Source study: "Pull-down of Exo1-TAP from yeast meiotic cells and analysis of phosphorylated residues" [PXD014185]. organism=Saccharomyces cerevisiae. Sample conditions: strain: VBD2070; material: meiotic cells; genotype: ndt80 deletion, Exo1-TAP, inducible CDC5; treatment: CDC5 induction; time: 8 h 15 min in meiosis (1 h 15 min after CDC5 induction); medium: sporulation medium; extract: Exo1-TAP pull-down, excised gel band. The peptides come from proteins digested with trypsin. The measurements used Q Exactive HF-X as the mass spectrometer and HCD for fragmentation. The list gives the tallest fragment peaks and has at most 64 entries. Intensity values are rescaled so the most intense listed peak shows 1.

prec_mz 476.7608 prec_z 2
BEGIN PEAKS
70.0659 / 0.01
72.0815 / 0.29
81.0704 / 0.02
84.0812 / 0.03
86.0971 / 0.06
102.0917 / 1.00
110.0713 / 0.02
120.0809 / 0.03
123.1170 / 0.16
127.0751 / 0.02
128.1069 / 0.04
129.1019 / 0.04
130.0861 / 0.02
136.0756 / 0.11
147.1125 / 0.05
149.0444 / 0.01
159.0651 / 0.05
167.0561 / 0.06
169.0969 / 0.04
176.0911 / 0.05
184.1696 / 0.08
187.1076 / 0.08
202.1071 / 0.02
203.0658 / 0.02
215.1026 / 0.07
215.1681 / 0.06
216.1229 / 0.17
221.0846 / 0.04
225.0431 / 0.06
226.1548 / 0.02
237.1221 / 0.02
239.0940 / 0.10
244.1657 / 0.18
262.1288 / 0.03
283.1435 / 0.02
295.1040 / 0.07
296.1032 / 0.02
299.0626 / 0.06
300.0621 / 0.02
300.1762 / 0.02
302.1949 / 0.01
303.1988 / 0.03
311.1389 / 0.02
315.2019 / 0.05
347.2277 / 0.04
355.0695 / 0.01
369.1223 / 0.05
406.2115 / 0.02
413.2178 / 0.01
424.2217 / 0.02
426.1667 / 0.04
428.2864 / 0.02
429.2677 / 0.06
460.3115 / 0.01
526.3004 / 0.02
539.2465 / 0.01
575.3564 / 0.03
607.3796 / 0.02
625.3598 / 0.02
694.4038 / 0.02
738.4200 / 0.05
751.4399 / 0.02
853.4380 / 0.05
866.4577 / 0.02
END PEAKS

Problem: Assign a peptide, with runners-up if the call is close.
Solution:
1. VDYFLAPK (0.99)

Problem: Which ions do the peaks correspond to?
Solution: [(70.07, "immonium P"), (72.08, "immonium V"), (84.08, "immonium K-NH3"), (86.10, "immonium L/I"), (120.08, "immonium F"), (129.10, "y_1-H2O+"), (130.09, "y_1-NH3+"), (136.08, "immonium Y"), (147.11, "y_1+"), (187.11, "a_2+"), (215.10, "b_2+"), (226.15, "y_2-H2O+"), (244.17, "y_2+"), (315.20, "y_3+"), (424.22, "int. YFL"), (426.17, "int. DYF"), (428.29, "y_4+"), (539.25, "int. DYFL"), (575.36, "y_5+"), (738.42, "y_6+"), (853.44, "y_7+")]

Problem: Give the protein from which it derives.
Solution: GID complex subunit 5 (VID28, P40547), residues 25 to 32.